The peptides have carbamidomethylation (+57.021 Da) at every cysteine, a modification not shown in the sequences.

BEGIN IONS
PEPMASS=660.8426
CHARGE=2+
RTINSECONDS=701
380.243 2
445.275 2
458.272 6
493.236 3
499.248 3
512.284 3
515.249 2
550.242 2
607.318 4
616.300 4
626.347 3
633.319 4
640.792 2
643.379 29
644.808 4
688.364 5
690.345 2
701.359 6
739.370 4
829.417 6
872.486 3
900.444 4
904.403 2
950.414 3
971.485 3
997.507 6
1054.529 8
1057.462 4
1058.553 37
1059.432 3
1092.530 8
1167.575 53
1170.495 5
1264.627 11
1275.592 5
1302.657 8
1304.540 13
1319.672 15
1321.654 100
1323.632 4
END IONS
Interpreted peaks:
y4 445.275
y6-NH3 626.347
y6 643.379
y8 872.486
y10 1058.553
Likeliest peptide: YVGETQPTGQIK
Conf.: 0.90
Next best: none
Formula: C58H93N15O20; Error: -1.1 ppm; Explained intensity: 19%; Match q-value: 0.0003; Protein match: Deoxynucleoside triphosphate triphosphohydrolase SAMHD1 (SAMHD1, Q9Y3Z3); Protein positions: 456-467; Species: Homo sapiens; Observed mass: 1319.671 Da; Order taken from the database: Y1-V2, G3-E4, T5-Q6, P7-T8, G9-K12

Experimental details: The sample under study is from Homo sapiens. The study asks which factors drive structural valve deterioration of bioprosthetic heart valves fixed with ethylene glycol diglycidyl ether (EGDE) instead of glutaraldehyde. Proteomes of EGDE-treated bioprosthetic valves explanted because of structural valve deterioration were compared with native aortic valves excised for calcific aortic valve disease. The peptides come from proteins digested with trypsin. The experiment used maXis as its mass spectrometer.